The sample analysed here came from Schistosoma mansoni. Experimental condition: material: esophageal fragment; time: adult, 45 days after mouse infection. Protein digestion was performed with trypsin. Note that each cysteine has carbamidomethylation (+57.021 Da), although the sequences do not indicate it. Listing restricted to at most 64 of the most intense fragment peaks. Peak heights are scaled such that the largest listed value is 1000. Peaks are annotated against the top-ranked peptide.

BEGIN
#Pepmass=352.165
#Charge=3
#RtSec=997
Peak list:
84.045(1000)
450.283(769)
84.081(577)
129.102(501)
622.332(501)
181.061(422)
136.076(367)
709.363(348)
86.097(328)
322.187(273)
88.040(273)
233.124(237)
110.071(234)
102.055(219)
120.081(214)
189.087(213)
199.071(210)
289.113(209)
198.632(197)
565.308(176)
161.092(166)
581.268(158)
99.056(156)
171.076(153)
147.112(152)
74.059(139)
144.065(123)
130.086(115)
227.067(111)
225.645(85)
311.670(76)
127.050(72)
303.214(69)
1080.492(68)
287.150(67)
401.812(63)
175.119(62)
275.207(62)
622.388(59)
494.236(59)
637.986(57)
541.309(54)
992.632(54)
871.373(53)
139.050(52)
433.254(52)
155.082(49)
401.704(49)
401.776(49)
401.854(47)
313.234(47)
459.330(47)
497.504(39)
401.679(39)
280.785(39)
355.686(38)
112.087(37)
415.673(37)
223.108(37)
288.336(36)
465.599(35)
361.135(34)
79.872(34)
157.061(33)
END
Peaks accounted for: 147.112 [y1], 74.059 [y1^2], 303.214 [y2], 450.283 [y3], 225.645 [y3^2], 565.308 [y4], 622.332 [y5], 311.670 [y5^2], 709.363 [y6], 129.102 [y1-18], 130.086 [y1-17], 433.254 [y3-17], 227.067 [b2-18], 102.055 [a1], 361.135 [internal DTSG], 84.045 [immonium E-18], 84.081 [immonium K-17], 88.040 [immonium D], 112.087 [immonium R-17], 120.081 [immonium F]
Proposed sequence: EDTSGDFRK 99%
Modifications: none | Elemental formula: C43H67N13O18 | Share of listed intensity explained: 53% | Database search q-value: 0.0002